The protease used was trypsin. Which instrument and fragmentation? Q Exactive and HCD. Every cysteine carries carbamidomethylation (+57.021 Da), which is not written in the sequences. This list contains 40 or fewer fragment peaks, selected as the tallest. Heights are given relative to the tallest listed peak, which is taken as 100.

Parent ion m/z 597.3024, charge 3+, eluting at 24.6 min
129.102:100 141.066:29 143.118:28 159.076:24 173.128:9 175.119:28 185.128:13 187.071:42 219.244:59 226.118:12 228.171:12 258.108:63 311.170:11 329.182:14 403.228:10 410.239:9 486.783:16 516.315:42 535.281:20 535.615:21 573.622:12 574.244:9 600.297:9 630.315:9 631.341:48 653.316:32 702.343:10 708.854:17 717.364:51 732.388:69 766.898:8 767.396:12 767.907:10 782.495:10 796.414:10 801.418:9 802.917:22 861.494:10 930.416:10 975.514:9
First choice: ADAVKDSQDKTDLVER (prob. 99%)
Modifications: none; Molecular formula: C73H124N22O30; Error: -0.0 ppm; Share of listed intensity explained: 58%; Backbone bonds with an ion: 13 of 15; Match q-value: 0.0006; Measured neutral mass: 1788.885 Da
Peak identities: 159.08 [a2+], 175.12 [y1+], 187.07 [b2+], 228.17 [internal VK], 258.11 [b3+], 403.23 [y3+], 516.32 [y4+], 535.28 [y14+++], 535.62 [y14+++ 13C], 573.62 [y15+++], 600.30 [b6+], 631.34 [y5+], 653.32 [y11++], 708.85 [y12-NH3++], 717.36 [y12++], 732.39 [y6+], 766.90 [y13++], 767.40 [y13++ 13C], 930.42 [b9+], 975.51 [y8+]